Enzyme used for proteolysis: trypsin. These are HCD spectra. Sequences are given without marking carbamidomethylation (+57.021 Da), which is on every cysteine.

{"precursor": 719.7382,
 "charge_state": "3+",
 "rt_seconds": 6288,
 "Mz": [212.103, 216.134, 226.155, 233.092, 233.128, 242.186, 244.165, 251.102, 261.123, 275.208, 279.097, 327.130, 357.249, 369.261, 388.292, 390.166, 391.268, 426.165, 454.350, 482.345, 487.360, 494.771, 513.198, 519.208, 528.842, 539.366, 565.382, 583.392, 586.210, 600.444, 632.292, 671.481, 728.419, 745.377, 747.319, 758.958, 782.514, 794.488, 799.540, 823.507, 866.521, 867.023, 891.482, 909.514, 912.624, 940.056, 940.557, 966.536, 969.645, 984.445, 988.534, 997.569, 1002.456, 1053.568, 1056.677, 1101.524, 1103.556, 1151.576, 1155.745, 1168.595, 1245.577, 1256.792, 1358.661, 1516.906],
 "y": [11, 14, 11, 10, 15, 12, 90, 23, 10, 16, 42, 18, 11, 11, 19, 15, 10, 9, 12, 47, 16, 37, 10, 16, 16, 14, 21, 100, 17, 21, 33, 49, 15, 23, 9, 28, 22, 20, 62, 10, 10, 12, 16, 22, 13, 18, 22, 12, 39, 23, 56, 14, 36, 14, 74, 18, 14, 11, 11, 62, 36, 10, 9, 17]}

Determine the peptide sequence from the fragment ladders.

A neutral mass of 2156.193 Da follows from the precursor at m/z 719.7382 with charge 3+.

y series, C-terminal residue first, counted from water plus a proton (19.018):
y2 275.208: +256.190 = perhaps K + K
y3 388.292: +113.084 = L/I
y4 487.360: +99.068 = V
y5 600.444: +113.084 = L/I
y6 671.481: +71.037 = A
y7 799.540: +128.059 = Q
y8 912.624: +113.084 = L/I
y9 969.645: +57.021 = G
y10 1056.677: +87.032 = S
y11 1155.745: +99.068 = V
y12 1256.792: +101.047 = T
y14 1516.906: +260.114 = a gap, perhaps L/I + M(+15.99), or P + Y
How far from the last y ion to MH+? 640.29 = a gap (residues unknown)

b ions, from the N-terminus, starting at a proton (1.007):
b2 279.097: +278.090 = a gap, perhaps D + Y, or F + M, or M + M(+15.99)
b3 426.165: +147.068 = F
b4 513.198: +87.033 = S
b? 1002.456: +489.258 = a gap (residues unknown)
b? 1101.524: +99.068 = V
b? 1245.577: +144.053 = a gap, perhaps G + S
b? 1358.661: +113.084 = L/I

Across the two ladders, b 513.198 to the complement of y 1516.906: 128.10 = K

The steps fix [gap 278.090]FSK[gap 260.114]TVSGLQALVL[gap 256.190], where a mass stands for residues that they leave open. L stands for leucine or isoleucine, which have the same mass.

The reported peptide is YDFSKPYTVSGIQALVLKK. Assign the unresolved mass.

278.090 = YD (calculated 278.090)
260.114 = PY (calculated 260.116)
256.190 = KK (calculated 256.190)
Its calculated mass is 2156.188 Da, and the precursor gives 2156.193.

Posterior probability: 0.99
Labelled peaks:
* 216.134 = int. SK
* 226.155 = int. KP
* 233.128 = int. PY-28
* 242.186 = int. LK
* 251.102 = a2
* 261.123 = int. PY
* 275.208 = y2
* 279.097 = b2
* 388.292 = y3
* 426.165 = b3
* 487.360 = y4
* 513.198 = b4
* 528.842 = y10(2+)
* 600.444 = y5
* 671.481 = y6
* 758.958 = y14(2+)
* 782.514 = y7-17
* 799.540 = y7
* 866.521 = y16(2+)
* 867.023 = y16(2+) isotope
* 912.624 = y8
* 940.056 = y17(2+)
* 940.557 = y17(2+) isotope
* 969.645 = y9
* 984.445 = b8-18
* 997.569 = y18(2+)
* 1002.456 = b8
* 1056.677 = y10
* 1101.524 = b9
* 1155.745 = y11
* 1245.577 = b11
* 1256.792 = y12
* 1358.661 = b12
* 1516.906 = y14
Likely co-fragmented peptide: RLVITPNDGSDPYEELIPK, 3+, precursor 719.38. Ions: y2 244.165, y3 357.249, b3 369.261, b4 482.345, b5 583.392, y6 728.419, b7 794.488, y7 891.482, b8 909.514, b9 966.536, y8 988.534, b10 1053.568, y9 1103.556, b11 1168.595